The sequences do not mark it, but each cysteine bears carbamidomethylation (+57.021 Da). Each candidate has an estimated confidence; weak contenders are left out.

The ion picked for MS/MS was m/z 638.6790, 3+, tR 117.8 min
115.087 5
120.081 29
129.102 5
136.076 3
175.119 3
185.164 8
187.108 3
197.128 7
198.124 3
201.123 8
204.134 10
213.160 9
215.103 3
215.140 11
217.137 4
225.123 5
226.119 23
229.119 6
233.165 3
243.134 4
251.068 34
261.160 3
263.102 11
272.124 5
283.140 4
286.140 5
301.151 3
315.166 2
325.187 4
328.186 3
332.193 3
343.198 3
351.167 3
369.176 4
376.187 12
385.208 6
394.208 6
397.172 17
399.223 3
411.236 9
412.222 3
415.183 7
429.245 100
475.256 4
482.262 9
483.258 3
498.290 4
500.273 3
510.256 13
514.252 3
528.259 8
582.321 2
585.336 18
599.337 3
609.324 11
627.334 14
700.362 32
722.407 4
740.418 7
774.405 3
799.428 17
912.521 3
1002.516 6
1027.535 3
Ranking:
1. ELGDIVLFDIVDGVPQGK (confidence 0.99)
PTMs: none
Elemental formula: C87H140N20O28
Precursor mass error: +0.3 ppm
Explained intensity: 83%
Backbone bonds with an ion: 12 of 17
Assignments:
115.087 5 unknown
120.081 29 immonium F
129.102 5 y1-H2O
136.076 3 unknown
175.119 3 unknown
185.164 8 internal IV-CO
187.108 3 y2-NH3
197.128 7 internal VP
198.124 3 internal PQ-CO
201.123 8 internal DI-CO
204.134 10 y2
213.160 9 internal IV
215.103 3 internal VD
215.140 11 a2
217.137 4 unknown
225.123 5 b2-H2O
226.119 23 internal PQ
229.119 6 internal DI
233.165 3 internal LF-CO
243.134 4 b2
251.068 34 unknown
261.160 3 internal LF
263.102 11 internal FD
272.124 5 internal VDG
283.140 4 internal PQG
286.140 5 internal LGD
301.151 3 unknown
315.166 2 y3-NH3
325.187 4 internal VPQ
328.186 3 internal DIV
332.193 3 y3
343.198 3 unknown
351.167 3 unknown
369.176 4 internal DGVP
376.187 12 internal LFD
385.208 6 internal GDIV
394.208 6 unknown
397.172 17 b4-H2O
399.223 3 internal LGDI
411.236 9 y4-H2O
412.222 3 y4-NH3
415.183 7 b4
429.245 100 y4
475.256 4 internal VLFD
482.262 9 unknown
483.258 3 unknown
498.290 4 unknown
500.273 3 unknown
510.256 13 b5-H2O
514.252 3 unknown
528.259 8 unknown
582.321 2 unknown
585.336 18 y6
599.337 3 a6
609.324 11 b6-H2O
627.334 14 b6
700.362 32 y7
722.407 4 b7-H2O
740.418 7 b7
774.405 3 unknown
799.428 17 y8
912.521 3 y9
1002.516 6 b9
1027.535 3 y10

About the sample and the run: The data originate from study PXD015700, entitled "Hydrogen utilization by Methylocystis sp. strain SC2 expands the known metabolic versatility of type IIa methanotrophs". The sample is from Methylocystis hydrogenophila. Cell pellets lysed by sonication in 2% sodium deoxycholate with TCEP at 95 °C, alkylated with iodoacetamide, digested with LysC and trypsin, SDC removed with TFA, C18 desalted; label-free LC-MS/MS on Q Exactive. Enzyme used for proteolysis: trypsin. Tandem mass spectra were obtained on Q Exactive.